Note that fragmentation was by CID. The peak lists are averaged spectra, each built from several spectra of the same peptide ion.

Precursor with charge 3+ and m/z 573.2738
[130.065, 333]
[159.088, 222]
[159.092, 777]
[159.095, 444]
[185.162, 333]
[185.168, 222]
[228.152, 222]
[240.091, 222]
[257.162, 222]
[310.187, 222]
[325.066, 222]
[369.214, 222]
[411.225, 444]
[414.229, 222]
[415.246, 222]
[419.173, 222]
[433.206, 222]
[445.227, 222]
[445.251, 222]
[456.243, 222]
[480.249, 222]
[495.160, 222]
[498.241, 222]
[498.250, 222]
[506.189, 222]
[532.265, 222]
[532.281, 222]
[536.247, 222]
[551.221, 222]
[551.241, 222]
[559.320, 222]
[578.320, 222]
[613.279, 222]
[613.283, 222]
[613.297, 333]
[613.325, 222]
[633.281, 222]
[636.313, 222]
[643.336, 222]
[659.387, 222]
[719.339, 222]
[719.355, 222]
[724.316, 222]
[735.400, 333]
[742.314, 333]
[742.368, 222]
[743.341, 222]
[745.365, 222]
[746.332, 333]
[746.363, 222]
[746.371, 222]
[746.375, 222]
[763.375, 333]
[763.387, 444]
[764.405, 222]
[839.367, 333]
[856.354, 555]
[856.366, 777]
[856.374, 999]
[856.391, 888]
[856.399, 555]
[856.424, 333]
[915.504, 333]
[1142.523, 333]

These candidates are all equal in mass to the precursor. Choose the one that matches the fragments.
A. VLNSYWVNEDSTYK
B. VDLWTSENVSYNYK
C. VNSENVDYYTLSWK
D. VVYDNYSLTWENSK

Option A: VLNSYWVNEDSTYK.

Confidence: high
Ion assignments:
| m/z | ion |
|---|---|
| 310.187 | y2 |
| 411.225 | y3 |
| 498.250 | y4 |
| 613.283 | y5 |
| 742.314 | y6 |
| 856.366 | y7 |
| 414.229 | b4 |
| 763.375 | b6 |
| 480.249 | y4-18 |
| 724.316 | y6-18 |
| 839.367 | y7-17 |
| 745.365 | b6-18 |
| 746.363 | b6-17 |
| 185.162 | a2 |
| 536.247 | int(SYWV) |
| 551.221 | int(NSYW) |
| 159.092 | Imm-W |